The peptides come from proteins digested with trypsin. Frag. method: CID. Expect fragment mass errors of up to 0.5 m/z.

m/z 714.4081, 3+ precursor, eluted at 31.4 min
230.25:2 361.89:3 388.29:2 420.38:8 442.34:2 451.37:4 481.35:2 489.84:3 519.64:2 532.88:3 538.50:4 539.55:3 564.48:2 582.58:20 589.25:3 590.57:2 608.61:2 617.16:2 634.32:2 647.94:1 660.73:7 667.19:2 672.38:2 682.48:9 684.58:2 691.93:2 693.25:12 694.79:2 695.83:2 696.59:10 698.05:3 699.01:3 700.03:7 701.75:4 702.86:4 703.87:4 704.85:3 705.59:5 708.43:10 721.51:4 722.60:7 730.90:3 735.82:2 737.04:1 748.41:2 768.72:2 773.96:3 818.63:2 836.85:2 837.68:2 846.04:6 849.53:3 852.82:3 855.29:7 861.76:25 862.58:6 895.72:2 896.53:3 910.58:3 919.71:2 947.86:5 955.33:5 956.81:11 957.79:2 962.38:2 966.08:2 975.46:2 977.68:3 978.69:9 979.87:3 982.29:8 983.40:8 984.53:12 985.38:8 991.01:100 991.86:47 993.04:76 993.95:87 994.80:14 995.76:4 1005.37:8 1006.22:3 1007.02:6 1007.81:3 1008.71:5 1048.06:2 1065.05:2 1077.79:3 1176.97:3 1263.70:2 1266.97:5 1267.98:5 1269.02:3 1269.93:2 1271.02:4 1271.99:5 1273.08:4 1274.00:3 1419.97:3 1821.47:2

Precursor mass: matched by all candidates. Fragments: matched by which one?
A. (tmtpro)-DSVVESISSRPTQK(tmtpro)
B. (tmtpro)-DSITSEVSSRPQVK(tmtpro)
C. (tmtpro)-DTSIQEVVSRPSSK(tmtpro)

C, which is (tmtpro)-DTSIQEVVSRPSSK(tmtpro). Matched b and y ions stand at 7 for A, 7 for B and 18 for C.

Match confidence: near certain, 99%
Peak annotations: 861.76 is y13(2+); 582.58 is y8(2+); 708.43 is prec-H2O(3+); 978.69 is b6; 420.38 is b1; 722.60 is y4; 846.04 is b13(2+); 705.59 is y4-NH3; 538.50 is y2; 721.51 is b4; 451.37 is y1; 532.88 is y7(2+); 979.87 is b6 isotope; 1077.79 is b7; 849.53 is b5; 1419.97 is b10; 1263.70 is b9